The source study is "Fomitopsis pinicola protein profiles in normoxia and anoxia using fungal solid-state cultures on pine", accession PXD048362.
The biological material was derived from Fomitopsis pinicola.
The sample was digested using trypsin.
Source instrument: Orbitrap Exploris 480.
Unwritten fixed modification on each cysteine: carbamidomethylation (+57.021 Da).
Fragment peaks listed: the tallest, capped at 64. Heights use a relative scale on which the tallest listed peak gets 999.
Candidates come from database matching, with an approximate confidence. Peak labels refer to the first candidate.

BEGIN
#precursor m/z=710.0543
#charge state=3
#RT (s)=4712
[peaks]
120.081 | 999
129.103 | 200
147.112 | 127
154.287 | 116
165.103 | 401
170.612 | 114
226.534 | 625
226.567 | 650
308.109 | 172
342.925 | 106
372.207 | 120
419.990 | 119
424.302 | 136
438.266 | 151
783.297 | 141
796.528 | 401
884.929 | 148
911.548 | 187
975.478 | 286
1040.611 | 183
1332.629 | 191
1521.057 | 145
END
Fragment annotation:
- 147.11: y1
- 796.53: y7
- 911.55: y8
- 1040.61: y9
- 308.11: b2
- 975.48: b8
- 1332.63: b11
- 129.10: y1-H2O
- 120.08: Imm-F
Peptide candidates:
* FCETRPALLEDPVIQLVK: very likely, 90%
Mods: only the fixed ones
Molecular formula: C96H158N24O28S
Theoretical neutral mass: 2127.1398 Da
Error: +0.6 ppm
Matched intensity: 48%
Backbone bonds with an ion: 6 of 17
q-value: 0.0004
Source protein: Citrate synthase (FOMPIDRAFT_1044595, S8EPS7)
Location: 371-388
Measured neutral mass: 2127.141 Da
Order taken from the database: F1-C2, E3-L8, P12-V17